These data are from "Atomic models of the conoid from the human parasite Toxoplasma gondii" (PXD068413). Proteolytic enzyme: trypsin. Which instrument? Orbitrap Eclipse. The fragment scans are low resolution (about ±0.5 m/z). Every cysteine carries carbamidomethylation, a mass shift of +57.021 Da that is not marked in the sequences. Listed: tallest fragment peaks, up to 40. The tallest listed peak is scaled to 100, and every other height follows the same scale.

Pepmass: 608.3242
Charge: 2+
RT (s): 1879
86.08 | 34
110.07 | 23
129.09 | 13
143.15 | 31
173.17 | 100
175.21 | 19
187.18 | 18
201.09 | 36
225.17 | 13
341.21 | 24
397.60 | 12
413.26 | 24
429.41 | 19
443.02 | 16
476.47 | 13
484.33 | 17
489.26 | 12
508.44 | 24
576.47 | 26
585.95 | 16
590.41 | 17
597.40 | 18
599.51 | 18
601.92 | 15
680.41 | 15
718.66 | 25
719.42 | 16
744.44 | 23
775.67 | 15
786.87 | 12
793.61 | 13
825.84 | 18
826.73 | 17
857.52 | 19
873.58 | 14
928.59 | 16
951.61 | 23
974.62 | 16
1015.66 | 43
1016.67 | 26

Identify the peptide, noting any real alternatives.
SLSALM[Oxidation]LAHEK, 99%

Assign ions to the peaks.
a2 (173.17) | y9 (1015.66) | b2 (201.09) | immonium L/I (86.08) | y9+i (1016.67) | y9(2+) (508.44) | b4-H2O (341.21) | y3 (413.26) | y6 (744.44) | immonium H (110.07) | y7(2+) (429.41) | y7 (857.52) | p-H2O(2+) (599.51) | y5 (597.40) | y4 (484.33) | y8 (928.59) | y1-H2O (129.09)